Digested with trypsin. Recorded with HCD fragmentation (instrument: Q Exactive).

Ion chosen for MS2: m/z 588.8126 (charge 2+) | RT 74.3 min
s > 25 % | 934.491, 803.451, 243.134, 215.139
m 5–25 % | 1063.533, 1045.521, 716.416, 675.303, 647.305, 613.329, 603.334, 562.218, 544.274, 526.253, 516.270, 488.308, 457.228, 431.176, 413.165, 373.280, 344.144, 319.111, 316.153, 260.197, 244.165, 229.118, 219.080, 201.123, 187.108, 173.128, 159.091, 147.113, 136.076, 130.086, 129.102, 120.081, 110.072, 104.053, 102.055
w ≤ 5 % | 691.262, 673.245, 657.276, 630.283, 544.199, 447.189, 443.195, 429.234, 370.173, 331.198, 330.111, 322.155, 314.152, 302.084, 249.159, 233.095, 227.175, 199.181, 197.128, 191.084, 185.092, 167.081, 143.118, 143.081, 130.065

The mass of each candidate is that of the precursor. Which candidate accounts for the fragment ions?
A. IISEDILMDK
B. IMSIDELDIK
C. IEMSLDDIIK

C, which is IEMSLDDIIK. Matching the b and y ions to the spectrum gives 3 for A, 4 for B and 10 for C.

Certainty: 99%
Assigned peaks: imm. E at 102.06 | imm. M at 104.05 | y1-H2O at 129.10 | y1-NH3 at 130.09 | y1 at 147.11 | int SL-CO at 173.13 | int MS-CO at 191.08 | int II-CO at 199.18 | int SL at 201.12 | a2 at 215.14 | int MS at 219.08 | int II at 227.18 | int LD at 229.12 | b2 at 243.13 | y2 at 260.20 | int LDD at 344.14 | y3 at 373.28 | int SLDD at 431.18 | b4-H2O at 443.20 | int MSLD at 447.19 | int LDDI at 457.23 | y4 at 488.31 | y5 at 603.33 | y6 at 716.42 | y7 at 803.45 | y8 at 934.49 | y9-H2O at 1045.52 | y9 at 1063.53